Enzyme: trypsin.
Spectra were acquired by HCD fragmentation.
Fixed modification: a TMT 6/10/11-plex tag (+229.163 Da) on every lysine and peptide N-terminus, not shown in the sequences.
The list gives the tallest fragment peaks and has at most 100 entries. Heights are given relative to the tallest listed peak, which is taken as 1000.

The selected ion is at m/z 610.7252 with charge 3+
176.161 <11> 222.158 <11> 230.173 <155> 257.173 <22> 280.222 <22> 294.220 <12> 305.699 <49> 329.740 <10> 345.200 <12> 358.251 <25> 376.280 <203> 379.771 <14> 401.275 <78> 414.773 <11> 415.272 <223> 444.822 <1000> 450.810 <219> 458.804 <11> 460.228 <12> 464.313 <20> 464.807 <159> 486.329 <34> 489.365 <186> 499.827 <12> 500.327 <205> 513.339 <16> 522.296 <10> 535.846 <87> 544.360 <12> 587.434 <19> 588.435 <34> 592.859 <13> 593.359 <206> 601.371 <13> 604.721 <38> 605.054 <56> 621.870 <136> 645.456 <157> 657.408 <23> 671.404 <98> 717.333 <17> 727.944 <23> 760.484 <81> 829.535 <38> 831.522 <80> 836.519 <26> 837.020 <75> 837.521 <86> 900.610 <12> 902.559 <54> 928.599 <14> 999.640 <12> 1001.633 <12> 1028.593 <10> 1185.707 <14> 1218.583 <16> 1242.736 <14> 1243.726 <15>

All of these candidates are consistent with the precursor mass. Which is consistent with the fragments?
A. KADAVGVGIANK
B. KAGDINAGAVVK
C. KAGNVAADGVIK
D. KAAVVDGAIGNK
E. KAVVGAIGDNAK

C; KAGNVAADGVIK. Series b and y, matched ions: 6 for A, 10 for B, 26 for C, 6 for D and 6 for E.

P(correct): 0.99
Annotation: [(415.272, "b4 2+"), (593.359, "b8 2+"), (500.327, "b6 2+"), (376.280, "y1"), (489.365, "y2"), (464.807, "b5 2+"), (645.456, "y4"), (230.173, "whole tag"), (621.870, "b9 2+"), (671.404, "b10 2+"), (535.846, "b7 2+"), (760.484, "y5"), (831.522, "y6"), (605.054, "precursor-NH3 3+"), (902.559, "y7"), (829.535, "b4"), (604.721, "precursor-H2O 3+"), (588.435, "y3"), (358.251, "b3 2+"), (727.944, "b11 2+"), (587.434, "b1"), (1243.726, "y11"), (1185.707, "b8"), (1242.736, "b9"), (928.599, "b5"), (294.220, "b1 2+"), (900.610, "a5"), (1001.633, "y8"), (999.640, "b6"), (329.740, "b2 2+")]